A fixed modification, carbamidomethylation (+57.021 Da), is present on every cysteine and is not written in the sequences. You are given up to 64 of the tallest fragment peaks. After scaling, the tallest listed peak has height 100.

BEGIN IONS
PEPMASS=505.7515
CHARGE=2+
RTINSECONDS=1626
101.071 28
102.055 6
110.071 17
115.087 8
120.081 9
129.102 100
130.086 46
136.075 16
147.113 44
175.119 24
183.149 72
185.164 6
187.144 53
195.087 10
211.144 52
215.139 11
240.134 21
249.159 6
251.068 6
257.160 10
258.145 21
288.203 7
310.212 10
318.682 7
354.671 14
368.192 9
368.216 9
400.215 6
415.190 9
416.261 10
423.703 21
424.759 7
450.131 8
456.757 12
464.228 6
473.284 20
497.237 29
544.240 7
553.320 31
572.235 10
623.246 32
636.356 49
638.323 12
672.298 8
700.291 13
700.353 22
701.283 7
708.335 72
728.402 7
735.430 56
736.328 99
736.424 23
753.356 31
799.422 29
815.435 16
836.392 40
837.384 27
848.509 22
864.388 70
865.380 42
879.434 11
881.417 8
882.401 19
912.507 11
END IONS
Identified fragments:
mz,ion
101.071,imm(Q)
102.055,imm(E)
129.102,y1-H2O
130.086,y1-NH3
147.113,y1
240.134,b2-H2O
257.160,y2-H2O
258.145,b2
497.237,p-NH3(2+)
623.246,b5
708.335,a6
736.328,b6
753.356,y6
836.392,a7
864.388,b7
865.380,y7-NH3
882.401,y7
Candidate peptides: {"KEM(+15.99)AM(+15.99)LQK": "90%"}
Modified residues: oxidation on M3 and oxidation on M5; Error: -5.1 ppm; Bond coverage: 5 of 7; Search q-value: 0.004; Neutral mass: 1009.488 Da; Order not shown by the fragments: M3-M5

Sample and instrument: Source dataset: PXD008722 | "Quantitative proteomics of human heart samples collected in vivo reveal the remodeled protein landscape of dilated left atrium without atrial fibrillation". Organism of origin: Homo sapiens. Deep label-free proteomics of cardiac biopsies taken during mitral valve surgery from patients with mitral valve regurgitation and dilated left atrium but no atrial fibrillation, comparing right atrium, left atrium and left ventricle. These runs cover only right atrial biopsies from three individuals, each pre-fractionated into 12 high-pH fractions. Experimental condition: material: right atrium biopsy; clinical group: mitral valve regurgitation; fraction: 11. Enzyme: trypsin. MS/MS on Q Exactive, fragmentation by HCD.